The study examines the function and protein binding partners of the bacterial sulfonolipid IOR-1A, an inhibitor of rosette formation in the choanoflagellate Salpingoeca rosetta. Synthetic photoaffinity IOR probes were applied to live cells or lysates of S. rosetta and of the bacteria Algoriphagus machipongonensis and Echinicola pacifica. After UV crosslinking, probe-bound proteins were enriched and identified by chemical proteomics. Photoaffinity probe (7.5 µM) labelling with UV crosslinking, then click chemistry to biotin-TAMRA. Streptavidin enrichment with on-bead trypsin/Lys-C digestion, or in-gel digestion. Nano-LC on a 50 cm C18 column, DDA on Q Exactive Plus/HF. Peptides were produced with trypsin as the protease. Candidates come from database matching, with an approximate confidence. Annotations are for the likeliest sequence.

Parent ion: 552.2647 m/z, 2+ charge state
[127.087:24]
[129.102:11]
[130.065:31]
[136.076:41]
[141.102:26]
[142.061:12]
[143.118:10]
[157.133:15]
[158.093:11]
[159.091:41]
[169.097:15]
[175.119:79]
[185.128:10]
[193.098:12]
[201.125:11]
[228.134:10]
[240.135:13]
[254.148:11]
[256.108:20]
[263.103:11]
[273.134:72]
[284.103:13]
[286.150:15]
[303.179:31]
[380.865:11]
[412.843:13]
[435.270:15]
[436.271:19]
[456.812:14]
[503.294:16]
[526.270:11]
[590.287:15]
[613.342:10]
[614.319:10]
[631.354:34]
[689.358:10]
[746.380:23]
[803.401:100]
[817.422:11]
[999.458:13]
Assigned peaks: 175.119 y1 +R, 303.179 y2 +Q, 503.294 y4 +TV, 631.354 y5 +Q, 746.380 y6 +D, 803.401 y7 +G, 158.093 y1-NH3, 286.150 y2-NH3, 613.342 y5-H2O, 284.103 b2-NH3, 273.134 a2, 201.125 int(TV), 228.134 int(VQ), 159.091 imm. W
Peptide call: NWGDQTVQR (99%)
Mods: none
Chemical formula: C46H70N16O16
Calculated monoisotopic mass: 1102.5156 Da
Backbone bonds with an ion: 6 of 8
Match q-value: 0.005
Organism: Salpingoeca rosetta
Measured neutral mass: 1102.515 Da